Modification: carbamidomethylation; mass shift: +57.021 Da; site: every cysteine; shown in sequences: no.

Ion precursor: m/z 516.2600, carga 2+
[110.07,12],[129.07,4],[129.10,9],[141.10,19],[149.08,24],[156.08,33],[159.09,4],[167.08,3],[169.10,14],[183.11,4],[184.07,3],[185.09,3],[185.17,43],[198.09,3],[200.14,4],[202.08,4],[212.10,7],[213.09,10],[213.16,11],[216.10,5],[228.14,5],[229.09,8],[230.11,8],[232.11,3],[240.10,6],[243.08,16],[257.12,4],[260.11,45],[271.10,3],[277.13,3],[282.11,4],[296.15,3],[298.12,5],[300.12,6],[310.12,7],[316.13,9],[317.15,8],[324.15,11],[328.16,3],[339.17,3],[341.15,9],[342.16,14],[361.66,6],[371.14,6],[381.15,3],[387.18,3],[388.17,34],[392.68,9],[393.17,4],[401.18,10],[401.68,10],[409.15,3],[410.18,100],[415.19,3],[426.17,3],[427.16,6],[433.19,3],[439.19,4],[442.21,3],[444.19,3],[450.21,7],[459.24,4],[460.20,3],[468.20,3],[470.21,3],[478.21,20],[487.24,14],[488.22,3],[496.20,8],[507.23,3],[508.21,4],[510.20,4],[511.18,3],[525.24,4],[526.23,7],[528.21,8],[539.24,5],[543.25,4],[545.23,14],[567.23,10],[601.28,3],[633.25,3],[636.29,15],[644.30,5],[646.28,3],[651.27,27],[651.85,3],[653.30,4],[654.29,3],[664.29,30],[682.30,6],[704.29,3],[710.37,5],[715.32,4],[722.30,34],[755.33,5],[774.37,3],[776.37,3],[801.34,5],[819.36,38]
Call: LVPAGDHWH (prob. 98%)
Formula: C48H66N14O12; Protein match: C-Jun-amino-terminal kinase-interacting protein 3 (MAPK8IP3, Q9UPT6); Species: Homo sapiens; Observed mass: 1030.505 Da
Matched peaks:
  110.07 H immonium
  156.08 y1
  159.09 W immonium
  185.17 a2
  213.16 b2
  310.12 internal-GDH
  324.15 y2-H2O
  341.15 internal-PAGD
  342.16 y2
  361.66 y6++
  381.15 internal-AGDH
  401.18 y7-H2O++
  401.68 y7-H2O++ iso1
  410.18 y7++
  478.21 internal-PAGDH
  496.20 internal-GDHW
  633.25 y5-H2O
  651.27 y5
  664.29 internal-PAGDHW
  704.29 y6-H2O
  722.30 y6
  801.34 y7-H2O
  819.36 y7

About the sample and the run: The sample was obtained from Homo sapiens. MS2 fragmentation method: HCD.